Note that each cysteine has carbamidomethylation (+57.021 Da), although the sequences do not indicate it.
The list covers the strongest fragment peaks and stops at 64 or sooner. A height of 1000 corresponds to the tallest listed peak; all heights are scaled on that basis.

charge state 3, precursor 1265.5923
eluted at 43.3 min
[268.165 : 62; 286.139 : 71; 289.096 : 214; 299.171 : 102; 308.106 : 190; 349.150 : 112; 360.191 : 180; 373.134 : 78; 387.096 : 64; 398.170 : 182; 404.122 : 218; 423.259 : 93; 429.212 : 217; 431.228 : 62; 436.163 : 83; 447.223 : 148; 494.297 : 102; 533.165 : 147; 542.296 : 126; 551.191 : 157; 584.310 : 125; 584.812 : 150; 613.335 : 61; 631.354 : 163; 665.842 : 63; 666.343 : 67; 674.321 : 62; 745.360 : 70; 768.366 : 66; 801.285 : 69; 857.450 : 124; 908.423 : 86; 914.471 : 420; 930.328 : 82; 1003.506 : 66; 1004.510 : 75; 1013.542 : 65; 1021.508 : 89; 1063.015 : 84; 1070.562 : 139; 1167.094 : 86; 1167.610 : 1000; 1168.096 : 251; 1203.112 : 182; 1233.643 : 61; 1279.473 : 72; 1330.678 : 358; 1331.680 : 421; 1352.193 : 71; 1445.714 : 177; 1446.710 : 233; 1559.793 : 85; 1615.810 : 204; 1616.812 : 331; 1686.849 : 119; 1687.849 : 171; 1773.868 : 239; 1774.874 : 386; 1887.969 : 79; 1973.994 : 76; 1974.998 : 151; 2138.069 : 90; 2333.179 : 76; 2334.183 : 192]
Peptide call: SYFCQDEYGQIAPVYSISAGLDYPGVGPEHAYLK, probability 99%
Mods: only the fixed ones
Explained intensity: 80%
Backbone bonds with an ion: 18 of 33
From protein: Tryptophan synthase beta chain (trpB, A3DFB4)
Location: 282-315
Precursor neutral mass: 3793.755 Da
Order taken from the database: S1-F3, C4-D6, Y8-A12, P13-Y15, S16-I17, G20-L21, P28-E29, Y32-K34
Fragment matches: int. APV = 268.165, int. GLD = 286.139, int. CQ = 289.096, int. GQI = 299.171, int. FC = 308.106, int. YGQ = 349.150, int. PVY = 360.191, int. QDE = 373.134, b3 = 398.170, int. CQD = 404.122, y3 = 423.259, int. APVY = 431.228, int. FCQ = 436.163, int. PVYS = 447.223, y4 = 494.297, int. CQDE = 533.165, int. FCQD = 551.191, y11²⁺ = 584.310, y11²⁺ isotope = 584.812, y5 = 631.354, y12²⁺ = 665.842, y12²⁺ isotope = 666.343, b6 = 801.285, y7 = 857.450, y8 = 914.471, b7 = 930.328, y9 = 1013.542, y10 = 1070.562, y22²⁺ = 1167.094, y11 = 1167.610, y12 = 1330.678, y12 isotope = 1331.680, y13 = 1445.714, y13 isotope = 1446.710, y15 = 1615.810, y15 isotope = 1616.812, y16 = 1686.849, y16 isotope = 1687.849, y17 = 1773.868, y17 isotope = 1774.874, y19 = 1973.994, y19 isotope = 1974.998, y22 = 2333.179, y22 isotope = 2334.183

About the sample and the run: Cleaved with trypsin. MS instrument: Q Exactive | fragmentation: HCD.